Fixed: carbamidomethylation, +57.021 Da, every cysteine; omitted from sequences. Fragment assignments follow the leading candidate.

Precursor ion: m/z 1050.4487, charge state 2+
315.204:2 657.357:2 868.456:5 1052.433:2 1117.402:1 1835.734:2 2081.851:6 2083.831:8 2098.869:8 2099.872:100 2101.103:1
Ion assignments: 2099.872 = prec | 868.456 = y8 | 315.204 = y3 | 657.357 = y6 | 1835.734 = y16 | 1117.402 = b9
Candidate: TYDTM(ox)CTNNDPNN(deam)NLPAK
Conf.: 0.45
Could also be: TYDTM(ox)CTNNDPNNN(deam)LPAK - 0.40; something unlisted - 0.15
Neutral mass: 2098.883 Da

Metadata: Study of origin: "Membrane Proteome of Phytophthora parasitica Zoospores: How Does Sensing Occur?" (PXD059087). Organism(s): Phytophthora nicotianae. Conditions of this sample: material: zoospore flagella membrane fraction; time: zoospore stage; medium: V8 liquid medium, then 2% water agar for 7 days, zoospores released in water; extract: membrane-enriched (Mem-PER), SDS-PAGE gel band in-gel tryptic digest. Digestion: trypsin. Acquisition instrument: timsTOF Pro.